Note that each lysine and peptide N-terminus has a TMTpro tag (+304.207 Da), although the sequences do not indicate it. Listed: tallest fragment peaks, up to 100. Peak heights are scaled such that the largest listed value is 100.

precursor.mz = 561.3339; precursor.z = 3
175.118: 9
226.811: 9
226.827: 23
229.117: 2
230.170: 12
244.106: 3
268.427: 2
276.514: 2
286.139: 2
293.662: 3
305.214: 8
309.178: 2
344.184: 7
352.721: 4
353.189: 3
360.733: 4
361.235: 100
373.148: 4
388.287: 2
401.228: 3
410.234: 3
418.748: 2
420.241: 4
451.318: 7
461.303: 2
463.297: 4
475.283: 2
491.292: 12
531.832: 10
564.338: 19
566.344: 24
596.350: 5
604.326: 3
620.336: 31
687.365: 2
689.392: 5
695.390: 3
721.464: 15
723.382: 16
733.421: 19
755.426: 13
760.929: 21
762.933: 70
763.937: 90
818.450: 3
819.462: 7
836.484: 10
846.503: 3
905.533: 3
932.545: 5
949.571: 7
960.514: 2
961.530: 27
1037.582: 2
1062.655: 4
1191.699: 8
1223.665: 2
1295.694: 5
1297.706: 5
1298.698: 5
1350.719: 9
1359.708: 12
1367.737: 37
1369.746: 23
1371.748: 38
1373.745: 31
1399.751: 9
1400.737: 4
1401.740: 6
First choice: WEILDGGKR
Posterior probability: 0.99
Formula: C64[13C]14H126N16[15N]4O20; Precursor mass error: -0.6 ppm; Bonds covered: 6 of 8; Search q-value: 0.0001
Ions assigned:
175.118  y1
286.139  int(LDG)
305.214  intact tag
352.721  y4-NH3^2
361.235  y4^2
410.234  y5-NH3^2
418.748  y5^2
463.297  a1
491.292  b1
531.832  y7^2
596.350  y8^2
620.336  b2
721.464  y4
733.421  b3
819.462  y5-NH3
836.484  y5
846.503  b4
932.545  y6-NH3
949.571  y6
961.530  b5
1062.655  y7
1191.699  y8

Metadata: Enzyme: trypsin. Acquired on Orbitrap Fusion Lumos.